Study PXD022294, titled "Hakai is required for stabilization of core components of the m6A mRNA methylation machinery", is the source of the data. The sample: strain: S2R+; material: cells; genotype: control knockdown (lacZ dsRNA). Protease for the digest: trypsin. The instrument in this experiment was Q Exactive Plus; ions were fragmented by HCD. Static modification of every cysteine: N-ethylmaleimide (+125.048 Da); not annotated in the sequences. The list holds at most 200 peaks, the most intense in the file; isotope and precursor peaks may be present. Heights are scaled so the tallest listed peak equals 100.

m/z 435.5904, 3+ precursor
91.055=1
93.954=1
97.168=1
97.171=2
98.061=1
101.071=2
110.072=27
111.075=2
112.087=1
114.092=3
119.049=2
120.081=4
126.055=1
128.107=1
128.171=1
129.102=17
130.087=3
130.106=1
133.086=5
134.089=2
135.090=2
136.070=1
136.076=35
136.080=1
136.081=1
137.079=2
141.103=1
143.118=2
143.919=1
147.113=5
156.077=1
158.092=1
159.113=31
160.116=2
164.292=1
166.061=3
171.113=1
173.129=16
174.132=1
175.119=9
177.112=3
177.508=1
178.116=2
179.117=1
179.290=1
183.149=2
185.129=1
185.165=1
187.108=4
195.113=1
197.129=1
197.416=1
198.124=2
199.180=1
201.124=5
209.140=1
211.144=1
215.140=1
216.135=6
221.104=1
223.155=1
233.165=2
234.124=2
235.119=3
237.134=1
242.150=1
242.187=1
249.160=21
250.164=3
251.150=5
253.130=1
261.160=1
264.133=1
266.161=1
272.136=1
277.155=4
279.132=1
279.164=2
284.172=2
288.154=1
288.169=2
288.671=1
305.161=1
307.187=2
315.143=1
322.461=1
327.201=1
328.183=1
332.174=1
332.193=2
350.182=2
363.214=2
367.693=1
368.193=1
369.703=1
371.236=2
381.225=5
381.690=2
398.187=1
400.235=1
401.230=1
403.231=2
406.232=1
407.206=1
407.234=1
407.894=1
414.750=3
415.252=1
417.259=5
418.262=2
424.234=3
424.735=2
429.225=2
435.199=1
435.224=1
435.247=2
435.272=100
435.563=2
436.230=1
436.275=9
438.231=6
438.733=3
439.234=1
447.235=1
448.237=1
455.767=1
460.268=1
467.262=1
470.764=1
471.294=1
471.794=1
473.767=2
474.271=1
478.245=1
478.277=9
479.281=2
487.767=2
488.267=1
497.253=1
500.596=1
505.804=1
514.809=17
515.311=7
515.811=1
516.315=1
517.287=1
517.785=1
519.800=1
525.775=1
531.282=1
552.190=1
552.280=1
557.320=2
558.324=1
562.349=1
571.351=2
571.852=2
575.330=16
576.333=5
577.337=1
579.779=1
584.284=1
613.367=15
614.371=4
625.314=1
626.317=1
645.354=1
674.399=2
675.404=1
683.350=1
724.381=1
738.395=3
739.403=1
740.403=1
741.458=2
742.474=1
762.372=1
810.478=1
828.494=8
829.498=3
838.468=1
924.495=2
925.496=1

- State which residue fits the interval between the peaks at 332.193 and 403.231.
  The observed gap, 71.038, agrees with the residue mass of alanine (A), 71.037.

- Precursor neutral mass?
  Result 1303.749 Da; calc: (m/z − 1.00728) × 3.

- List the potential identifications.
  YLSISKPLAGQK (near certain)

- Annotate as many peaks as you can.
  136.076 = immonium Y, 249.160 = a2, 514.809 = y10(2+), 129.102 = y1-18, 613.367 = y6, 828.494 = y8, 515.311 = y10(2+)+i, 147.113 = y1, 277.155 = b2, 614.371 = y6+i, 130.087 = y1-17, 414.750 = y8(2+), 829.498 = y8+i, 250.164 = a2+i, 571.351 = y11(2+), 101.071 = immonium Q, 403.231 = y4, 137.079 = immonium Y+i, 571.852 = y11(2+)+i, 307.187 = y6(2+), 332.193 = y3, 741.458 = y7, 371.236 = y7(2+), 515.811 = y10(2+)+2i, 505.804 = y10-18(2+), 516.315 = y10(2+)+3i, 471.294 = y9(2+), 288.154 = internal SIS, 471.794 = y9(2+)+i, 562.349 = y11-18(2+), 130.106 = y1-18+i, 467.262 = internal PLAGQ, 415.252 = y8(2+)+i, 810.478 = y8-18, 242.150 = internal LAG
Likely also present: SVLHM[Oxidation]VIQHVPPPHK, charge 4, m/z 434.49; its peaks: 187.108 = b2, 284.172 = y2, 381.225 = y3, 478.277 = y4, 575.330 = y5, 584.284 = b5, 674.399 = y6, 924.495 = b8